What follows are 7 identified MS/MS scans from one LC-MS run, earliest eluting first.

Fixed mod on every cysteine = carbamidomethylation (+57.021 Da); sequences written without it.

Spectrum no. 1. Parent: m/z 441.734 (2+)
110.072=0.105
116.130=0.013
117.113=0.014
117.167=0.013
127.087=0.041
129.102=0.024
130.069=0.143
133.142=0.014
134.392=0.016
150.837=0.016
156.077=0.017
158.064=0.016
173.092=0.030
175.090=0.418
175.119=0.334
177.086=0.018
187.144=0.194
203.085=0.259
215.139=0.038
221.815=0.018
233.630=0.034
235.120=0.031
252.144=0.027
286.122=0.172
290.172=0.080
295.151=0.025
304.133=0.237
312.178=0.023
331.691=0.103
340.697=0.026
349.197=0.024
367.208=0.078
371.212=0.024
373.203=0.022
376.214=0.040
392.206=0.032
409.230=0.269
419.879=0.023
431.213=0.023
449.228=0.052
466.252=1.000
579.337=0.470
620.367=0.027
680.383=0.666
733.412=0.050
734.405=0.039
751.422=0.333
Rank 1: MATLGPHR (confidence 99%)
Elemental formula: C37H63N13O10S
Bond coverage: 7 of 7
From protein: Breast cancer metastasis-suppressor 1-like protein (BRMS1L, Q5PSV4)
Location: 231-238
Taxon: Homo sapiens
Peaks accounted for: 110.07: Imm-H, 173.09: internal AT, 175.09: a(2), 175.12: y(1), 187.14: internal TL-CO, 203.09: b(2), 215.14: internal TL, 233.63: y(4)^2+, 235.12: internal PH, 286.12: b(3)-H2O, 290.17: y(5)^2+, 295.15: y(2)-NH3, 304.13: b(3), 312.18: y(2), 331.69: y(6)-H2O^2+, 340.70: y(6)^2+, 367.21: y(7)-H2O^2+, 376.21: y(7)^2+, 392.21: y(3)-NH3, 409.23: y(3), 449.23: y(4)-NH3, 466.25: y(4), 579.34: y(5), 680.38: y(6), 733.41: y(7)-H2O, 751.42: y(7)

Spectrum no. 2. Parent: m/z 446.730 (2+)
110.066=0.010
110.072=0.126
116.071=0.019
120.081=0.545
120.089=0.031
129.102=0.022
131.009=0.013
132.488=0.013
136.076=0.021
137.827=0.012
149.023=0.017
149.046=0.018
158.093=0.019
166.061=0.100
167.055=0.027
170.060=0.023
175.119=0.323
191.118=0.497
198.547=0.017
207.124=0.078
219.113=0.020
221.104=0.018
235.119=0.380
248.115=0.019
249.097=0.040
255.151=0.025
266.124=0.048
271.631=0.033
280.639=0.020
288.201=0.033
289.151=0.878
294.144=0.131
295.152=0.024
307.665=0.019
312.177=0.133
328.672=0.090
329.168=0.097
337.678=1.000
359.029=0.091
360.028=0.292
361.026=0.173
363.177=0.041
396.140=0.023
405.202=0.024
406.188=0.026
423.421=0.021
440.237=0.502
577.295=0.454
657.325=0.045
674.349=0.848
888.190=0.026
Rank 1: AFPHQHR (confidence 99%)
Elemental formula: C40H57N15O9
Bond coverage: 5 of 6
From protein: Paired amphipathic helix protein Sin3a (SIN3A, Q96ST3)
Location: 26-32
Taxon: Homo sapiens
Peaks accounted for: 110.07: Imm-H, 120.08: Imm-F, 158.09: y(1)-NH3, 175.12: y(1), 191.12: a(2), 207.12: internal PH-CO, 219.11: b(2), 235.12: internal PH, 266.12: internal HQ, 280.64: y(4)-NH3^2+, 289.15: y(4)^2+, 295.15: y(2)-NH3, 312.18: y(2), 329.17: y(5)-NH3^2+, 337.68: y(5)^2+, 363.18: internal PHQ, 440.24: y(3), 577.30: y(4), 657.33: y(5)-NH3, 674.35: y(5)

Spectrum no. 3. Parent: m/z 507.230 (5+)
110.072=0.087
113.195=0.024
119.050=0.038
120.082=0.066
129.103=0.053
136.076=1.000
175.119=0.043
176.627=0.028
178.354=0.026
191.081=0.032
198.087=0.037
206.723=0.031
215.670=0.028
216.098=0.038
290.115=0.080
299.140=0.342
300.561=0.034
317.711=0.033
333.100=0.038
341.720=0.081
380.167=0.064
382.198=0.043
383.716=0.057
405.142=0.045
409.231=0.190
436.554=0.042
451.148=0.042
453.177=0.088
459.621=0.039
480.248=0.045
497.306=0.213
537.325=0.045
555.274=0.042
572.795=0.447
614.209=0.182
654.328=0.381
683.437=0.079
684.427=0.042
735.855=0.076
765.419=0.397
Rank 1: YYDGDIGNYYYGQGHPMKPHR isolated at M+1 (confidence 90%)
Elemental formula: C115H155N31O33S
Bond coverage: 9 of 20
From protein: Histone deacetylase 2 (HDAC2, Q92769)
Location: 15-35
Taxon: Homo sapiens
Peaks accounted for: 110.07: Imm-H, 136.08: Imm-Y, 175.12: y(1), 299.14: a(2), 380.17: internal GQGH, 382.20: y(10)^3+, 409.23: y(3), 436.55: y(11)^3+, 451.15: internal YDGD, 480.25: y(8)^2+, 537.33: y(4), 572.80: y(10)^2+, 614.21: b(5), 654.33: y(11)^2+, 735.86: y(12)^2+, 765.42: y(6)

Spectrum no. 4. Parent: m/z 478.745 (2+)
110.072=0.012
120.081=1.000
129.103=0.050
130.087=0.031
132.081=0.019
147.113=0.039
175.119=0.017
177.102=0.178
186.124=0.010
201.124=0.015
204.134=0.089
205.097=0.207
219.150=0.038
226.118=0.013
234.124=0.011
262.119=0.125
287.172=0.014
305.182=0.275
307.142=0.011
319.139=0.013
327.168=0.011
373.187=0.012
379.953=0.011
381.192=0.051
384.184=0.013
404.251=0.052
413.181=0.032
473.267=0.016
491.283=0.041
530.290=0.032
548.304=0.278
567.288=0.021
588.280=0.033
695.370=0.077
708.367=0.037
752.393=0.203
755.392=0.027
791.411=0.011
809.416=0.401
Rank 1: FGGFGSVTGK (confidence 99%)
Elemental formula: C44H65N11O13
Bond coverage: 9 of 9
From protein: Histone-binding protein RBBP7 (RBBP7, Q16576)
Location: 104-113
Taxon: Homo sapiens
Peaks accounted for: 120.08: Imm-F, 129.10: y(1)-H2O, 130.09: y(1)-NH3, 147.11: y(1), 177.10: a(2), 186.12: y(2)-H2O, 201.12: internal VT, 204.13: y(2), 205.10: b(2), 234.12: a(3), 262.12: b(3), 287.17: y(3)-H2O, 305.18: y(3), 319.14: internal GGFG, 404.25: y(4), 473.27: y(5)-H2O, 491.28: y(5), 530.29: y(6)-H2O, 548.30: y(6), 695.37: y(7), 752.39: y(8), 791.41: y(9)-H2O, 809.42: y(9)

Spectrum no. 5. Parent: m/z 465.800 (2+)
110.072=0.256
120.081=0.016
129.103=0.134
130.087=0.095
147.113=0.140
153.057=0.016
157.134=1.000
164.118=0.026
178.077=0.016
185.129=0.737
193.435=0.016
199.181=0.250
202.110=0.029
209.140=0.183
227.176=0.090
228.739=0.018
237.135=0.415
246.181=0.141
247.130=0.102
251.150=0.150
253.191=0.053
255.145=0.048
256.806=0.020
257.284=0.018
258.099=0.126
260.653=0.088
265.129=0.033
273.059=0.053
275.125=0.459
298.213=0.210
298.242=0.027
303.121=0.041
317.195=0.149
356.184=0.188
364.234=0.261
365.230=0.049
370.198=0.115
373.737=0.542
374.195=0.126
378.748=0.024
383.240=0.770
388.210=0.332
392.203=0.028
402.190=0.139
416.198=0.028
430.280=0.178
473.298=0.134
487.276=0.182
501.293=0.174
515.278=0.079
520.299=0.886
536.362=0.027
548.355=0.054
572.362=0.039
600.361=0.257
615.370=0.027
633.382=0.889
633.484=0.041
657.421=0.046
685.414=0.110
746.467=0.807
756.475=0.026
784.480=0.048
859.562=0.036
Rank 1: ALIIHHVK (confidence 99%)
Elemental formula: C44H75N13O9
Bond coverage: 7 of 7
From protein: Paired amphipathic helix protein Sin3a (SIN3A, Q96ST3)
Location: 792-799
Taxon: Homo sapiens
Peaks accounted for: 110.07: Imm-H, 129.10: y(1)-H2O, 130.09: y(1)-NH3, 147.11: y(1), 157.13: a(2), 185.13: b(2), 199.18: internal LI-CO, 209.14: internal HV-CO, 227.18: internal LI, 237.14: internal HV, 246.18: y(2), 247.13: internal HH-CO, 251.15: internal IH, 260.65: y(4)^2+, 275.13: internal HH, 298.21: b(3), 317.20: y(5)^2+, 364.23: internal IIH, 365.23: y(3)-H2O, 373.74: y(6)^2+, 374.20: internal HHV, 383.24: y(3), 388.21: internal IHH, 430.28: y(7)^2+, 487.28: internal IHHV, 501.29: internal IIHH, 520.30: y(4), 548.36: b(5), 633.38: y(5), 657.42: a(6), 685.41: b(6), 746.47: y(6), 784.48: b(7)

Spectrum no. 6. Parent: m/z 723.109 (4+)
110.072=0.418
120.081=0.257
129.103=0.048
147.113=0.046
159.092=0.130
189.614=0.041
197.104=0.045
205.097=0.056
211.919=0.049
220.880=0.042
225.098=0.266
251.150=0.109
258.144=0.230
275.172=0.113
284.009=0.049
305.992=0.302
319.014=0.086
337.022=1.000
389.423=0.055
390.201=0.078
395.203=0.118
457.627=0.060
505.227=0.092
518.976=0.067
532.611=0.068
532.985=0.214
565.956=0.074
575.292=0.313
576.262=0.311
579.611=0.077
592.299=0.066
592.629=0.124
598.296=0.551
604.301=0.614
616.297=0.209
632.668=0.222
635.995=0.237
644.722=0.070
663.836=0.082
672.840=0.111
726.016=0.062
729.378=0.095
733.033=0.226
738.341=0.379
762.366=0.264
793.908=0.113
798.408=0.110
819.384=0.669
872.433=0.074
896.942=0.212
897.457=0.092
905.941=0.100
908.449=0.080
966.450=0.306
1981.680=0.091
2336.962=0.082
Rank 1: HSAVVEDVAWHLLHESLFGSVADDQK (confidence 99%)
Elemental formula: C129H193N35O41
Bond coverage: 17 of 25
From protein: Histone-binding protein RBBP7 (RBBP7, Q16576)
Location: 225-250
Taxon: Homo sapiens
Peaks accounted for: 110.07: Imm-H, 120.08: Imm-F, 129.10: y(1)-H2O, 147.11: y(1), 159.09: Imm-W, 197.10: a(2), 205.10: internal FG, 225.10: b(2), 251.15: internal HL, 258.14: y(2)-NH3, 275.17: y(2), 390.20: y(3), 395.20: b(4), 505.23: y(4), 575.29: b(15)^3+, 576.26: y(5), 604.30: b(16)^3+, 616.30: b(11)^2+, 663.84: b(12)-H2O^2+, 672.84: b(12)^2+, 729.38: b(13)^2+, 738.34: b(7), 762.37: y(7), 819.38: y(8), 872.43: b(24)^3+, 896.94: b(16)-H2O^2+, 905.94: b(16)^2+, 908.45: b(9), 966.45: y(9)

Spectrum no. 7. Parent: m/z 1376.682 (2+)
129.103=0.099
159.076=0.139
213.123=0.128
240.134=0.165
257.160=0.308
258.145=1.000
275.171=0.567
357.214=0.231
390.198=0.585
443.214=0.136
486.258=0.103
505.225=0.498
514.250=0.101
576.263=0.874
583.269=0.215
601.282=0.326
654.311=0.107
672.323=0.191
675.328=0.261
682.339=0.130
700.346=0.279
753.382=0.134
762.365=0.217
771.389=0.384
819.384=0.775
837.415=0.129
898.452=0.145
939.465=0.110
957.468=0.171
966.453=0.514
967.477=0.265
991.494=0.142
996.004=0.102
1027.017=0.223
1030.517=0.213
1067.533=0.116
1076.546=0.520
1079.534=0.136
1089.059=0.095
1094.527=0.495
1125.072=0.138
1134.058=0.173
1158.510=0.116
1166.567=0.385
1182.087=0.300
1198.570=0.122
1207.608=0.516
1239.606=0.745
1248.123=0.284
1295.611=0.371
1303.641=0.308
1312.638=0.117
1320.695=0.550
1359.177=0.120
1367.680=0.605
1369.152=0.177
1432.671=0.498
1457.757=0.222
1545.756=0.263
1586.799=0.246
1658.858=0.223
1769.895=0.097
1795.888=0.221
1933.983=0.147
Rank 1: SAVVEDVAWHLLHESLFGSVADDQK (confidence 99%)
Elemental formula: C123H186N32O40
Bond coverage: 23 of 24
From protein: Histone-binding protein RBBP7 (RBBP7, Q16576)
Location: 226-250
Taxon: Homo sapiens
Peaks accounted for: 129.10: y(1)-H2O, 159.08: b(2), 240.13: b(3)-H2O, 257.16: y(2)-H2O, 258.15: b(3), 275.17: y(2), 357.21: b(4), 390.20: y(3), 443.21: internal VVED, 486.26: b(5), 505.23: y(4), 576.26: y(5), 583.27: b(6)-H2O, 601.28: b(6), 675.33: y(6), 682.34: b(7)-H2O, 700.35: b(7), 753.38: b(8)-H2O, 762.37: y(7), 771.39: b(8), 819.38: y(8), 837.42: b(15)^2+, 898.45: y(16)^2+, 939.47: b(9)-H2O, 957.47: b(9), 966.45: y(9), 991.49: y(17)^2+, 996.00: b(18)^2+, 1027.02: y(18)^2+, 1030.52: b(19)-H2O^2+, 1067.53: y(19)-H2O^2+, 1076.55: y(19)^2+, 1079.53: y(10), 1089.06: b(20)^2+, 1094.53: b(10), 1134.06: y(20)^2+, 1166.57: y(11), 1182.09: b(22)^2+, 1198.57: y(21)^2+, 1207.61: b(11), 1239.61: b(23)^2+, 1248.12: y(22)^2+, 1295.61: y(12), 1303.64: b(24)^2+, 1320.70: b(12), 1367.68: precursor-H2O^2+, 1432.67: y(13), 1457.76: b(13), 1545.76: y(14), 1586.80: b(14), 1795.89: y(16), 1933.98: b(17)

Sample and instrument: Sample: Homo sapiens. Precursor fragmentation: HCD.